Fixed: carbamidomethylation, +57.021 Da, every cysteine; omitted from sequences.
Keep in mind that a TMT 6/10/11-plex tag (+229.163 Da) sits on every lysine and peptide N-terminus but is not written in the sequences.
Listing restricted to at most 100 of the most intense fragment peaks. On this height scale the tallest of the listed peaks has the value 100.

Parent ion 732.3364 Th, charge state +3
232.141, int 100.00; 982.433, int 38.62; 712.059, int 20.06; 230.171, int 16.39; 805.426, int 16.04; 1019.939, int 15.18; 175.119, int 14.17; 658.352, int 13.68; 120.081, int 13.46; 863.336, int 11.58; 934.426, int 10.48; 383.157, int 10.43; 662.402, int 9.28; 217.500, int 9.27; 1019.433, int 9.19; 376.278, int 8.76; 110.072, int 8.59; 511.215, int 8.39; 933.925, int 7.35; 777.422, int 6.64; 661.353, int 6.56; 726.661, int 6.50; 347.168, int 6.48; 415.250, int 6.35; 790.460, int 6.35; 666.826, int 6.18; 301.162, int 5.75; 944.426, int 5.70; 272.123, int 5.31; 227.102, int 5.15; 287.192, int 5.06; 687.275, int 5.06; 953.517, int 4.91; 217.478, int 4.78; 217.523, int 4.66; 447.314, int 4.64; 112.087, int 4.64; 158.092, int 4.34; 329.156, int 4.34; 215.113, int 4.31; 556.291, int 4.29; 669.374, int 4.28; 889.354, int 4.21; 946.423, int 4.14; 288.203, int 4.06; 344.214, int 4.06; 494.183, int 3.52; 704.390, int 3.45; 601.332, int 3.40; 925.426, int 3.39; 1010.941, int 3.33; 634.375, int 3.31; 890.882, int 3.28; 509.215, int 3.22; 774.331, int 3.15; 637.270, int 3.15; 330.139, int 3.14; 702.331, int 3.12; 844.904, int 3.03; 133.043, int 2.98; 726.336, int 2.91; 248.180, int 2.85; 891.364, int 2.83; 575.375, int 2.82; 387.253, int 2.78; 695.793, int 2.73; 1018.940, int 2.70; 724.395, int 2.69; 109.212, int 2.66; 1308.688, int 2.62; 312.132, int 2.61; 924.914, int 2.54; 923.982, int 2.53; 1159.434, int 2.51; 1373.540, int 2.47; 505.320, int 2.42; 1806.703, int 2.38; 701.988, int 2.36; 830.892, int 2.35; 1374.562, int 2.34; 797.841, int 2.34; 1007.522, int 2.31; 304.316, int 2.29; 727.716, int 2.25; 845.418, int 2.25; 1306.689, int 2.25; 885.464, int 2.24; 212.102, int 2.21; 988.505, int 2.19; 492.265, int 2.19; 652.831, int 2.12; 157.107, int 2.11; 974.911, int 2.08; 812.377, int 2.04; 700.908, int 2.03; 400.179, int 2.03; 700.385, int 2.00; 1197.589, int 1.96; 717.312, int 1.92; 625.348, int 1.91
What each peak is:
175.119 → y1
232.141 → y2
347.168 → y3
695.793 → y11++
797.841 → y13++
890.882 → y14++
287.192 → b1
415.250 → b2
601.332 → b3
658.352 → b4
805.426 → b5
666.826 → b9++
844.904 → b12++
924.914 → b13++
982.433 → b14++
1010.941 → b15++
157.107 → y1-H2O
158.092 → y1-NH3
215.113 → y2-NH3
329.156 → y3-H2O
330.139 → y3-NH3
1373.540 → y11-NH3
687.275 → y11-NH3++
387.253 → a2
777.422 → a5
726.336 → p-H2O+++
726.661 → p-NH3+++
212.102 → PN internal
112.087 → R-NH3 immonium
120.081 → F immonium
133.043 → C(cam) immonium
230.171 → whole tag
Peptide: GQWGFPNCRPCVCN(+0.98)GR, near certain, 99%
Theoretical neutral mass: 2193.9822 Da; Error: +2.4 ppm; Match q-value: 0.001; Species: Rattus norvegicus; Order taken from the database: P6-R9, P10-V12

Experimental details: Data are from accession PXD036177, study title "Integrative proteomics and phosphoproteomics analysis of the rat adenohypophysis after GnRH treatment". Organism: Rattus norvegicus. Sample conditions: material: adenohypophysis; multiplexed conditions: negative control and GnRH (gonadorelin) treated. The digestion used trypsin. MS/MS on Q Exactive HF, fragmentation by HCD.